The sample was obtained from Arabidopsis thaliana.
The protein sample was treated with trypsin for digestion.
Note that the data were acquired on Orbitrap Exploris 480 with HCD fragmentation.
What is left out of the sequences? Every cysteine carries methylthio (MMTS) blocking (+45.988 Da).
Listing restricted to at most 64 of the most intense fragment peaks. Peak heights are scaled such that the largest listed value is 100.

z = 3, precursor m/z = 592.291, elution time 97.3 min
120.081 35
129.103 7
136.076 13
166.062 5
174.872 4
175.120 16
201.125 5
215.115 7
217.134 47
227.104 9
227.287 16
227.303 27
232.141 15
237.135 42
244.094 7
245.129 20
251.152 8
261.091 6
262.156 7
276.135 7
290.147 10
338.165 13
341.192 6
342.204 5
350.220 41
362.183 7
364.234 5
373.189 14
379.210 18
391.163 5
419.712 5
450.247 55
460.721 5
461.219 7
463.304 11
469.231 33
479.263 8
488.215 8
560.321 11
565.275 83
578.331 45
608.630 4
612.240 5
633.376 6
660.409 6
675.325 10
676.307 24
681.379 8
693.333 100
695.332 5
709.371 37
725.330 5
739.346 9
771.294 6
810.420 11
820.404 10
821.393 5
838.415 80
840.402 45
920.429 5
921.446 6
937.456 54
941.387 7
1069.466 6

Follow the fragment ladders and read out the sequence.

Precursor (3+) at m/z 592.291: neutral mass 1773.851 Da.

The y-ion series, read from the C-terminus, with a start of 19.018 (water plus a proton):
y1 175.120: +156.102 = R
y2 232.141: +57.021 = G
y3 379.210: +147.069 = F
y4 450.247: +71.037 = A
y5 565.275: +115.028 = D
y6 693.333: +128.058 = Q
y7 840.402: +147.069 = F
y8 937.456: +97.054 = P
End of the y ladder to MH+: 837.40 = a stretch that the mass alone does not identify

b ions in order from the N-terminus, measured from a proton (1.007):
b2 237.135: +236.128 = a gap (could be H + V, in either order)
b3 350.220: +113.085 = L/I
b4 463.304: +113.084 = L/I
b5 578.331: +115.027 = D
b6 709.371: +131.040 = M
b7 838.415: +129.044 = E

Reading, N- to C-terminus: {236.128}LLDMEPFQDAFGR (unresolved stretches are given as masses). Read L as L or I.

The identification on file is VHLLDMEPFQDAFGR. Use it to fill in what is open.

The gap of 236.128 is VH, calculated 236.127.
Its calculated mass is 1773.851 Da, and the precursor gives 1773.851.

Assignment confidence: very high
Peak annotations: 175.120 is y1, 232.141 is y2, 379.210 is y3, 450.247 is y4, 565.275 is y5, 693.333 is y6, 840.402 is y7, 937.456 is y8, 469.231 is y8²⁺, 237.135 is b2, 350.220 is b3, 463.304 is b4, 578.331 is b5, 709.371 is b6, 838.415 is b7, 419.712 is b7²⁺, 215.115 is y2-NH3, 362.183 is y3-NH3, 675.325 is y6-H2O, 676.307 is y6-NH3, 338.165 is y6-H2O²⁺, 920.429 is y8-NH3, 460.721 is y8-NH3²⁺, 560.321 is b5-H2O, 820.404 is b7-H2O, 681.379 is a6, 810.420 is a7, 217.134 is PF-CO internal, 227.104 is EP internal, 244.094 is QD internal, 245.129 is PF internal, 251.152 is HL internal, 261.091 is ME internal, 276.135 is FQ internal, 342.204 is LLD internal, 364.234 is HLL internal, 373.189 is PFQ internal, 391.163 is FQD internal, 479.263 is HLLD internal, 488.215 is PFQD internal, 120.081 is imm(F)